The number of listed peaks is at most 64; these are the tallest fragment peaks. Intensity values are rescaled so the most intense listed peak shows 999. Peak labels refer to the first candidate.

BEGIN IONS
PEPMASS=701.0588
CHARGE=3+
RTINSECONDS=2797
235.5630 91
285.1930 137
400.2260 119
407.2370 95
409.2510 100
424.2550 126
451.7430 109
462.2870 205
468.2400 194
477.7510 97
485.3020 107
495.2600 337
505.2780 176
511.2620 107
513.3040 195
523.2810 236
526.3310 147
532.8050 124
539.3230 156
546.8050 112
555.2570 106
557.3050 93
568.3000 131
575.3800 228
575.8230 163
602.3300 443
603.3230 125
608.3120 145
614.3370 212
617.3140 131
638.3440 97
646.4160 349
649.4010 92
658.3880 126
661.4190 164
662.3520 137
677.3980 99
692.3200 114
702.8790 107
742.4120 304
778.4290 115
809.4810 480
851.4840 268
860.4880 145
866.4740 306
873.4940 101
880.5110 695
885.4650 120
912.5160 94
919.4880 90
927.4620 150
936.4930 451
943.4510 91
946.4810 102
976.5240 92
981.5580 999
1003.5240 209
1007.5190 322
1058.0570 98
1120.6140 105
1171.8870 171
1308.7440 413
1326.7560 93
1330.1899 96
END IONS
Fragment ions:
b5	400.2260
y4	462.2870
b12-H2O^2	495.2600
b6	513.3040
y10-NH3^2	539.3230
y5	575.3800
b14-H2O^2	602.3300
y6	646.4160
y7	809.4810
y17^2	851.4840
y8	880.5110
b11	936.4930
y9	981.5580
b12	1007.5190
b13	1120.6140
Shortlist:
  ASAGLLGAH[Oxidation]AAAITAYALTLTK - 30%
  another sequence or form - 70%

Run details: The origin of the sample is Homo sapiens. The enzyme used for digestion was trypsin. Measured on maXis.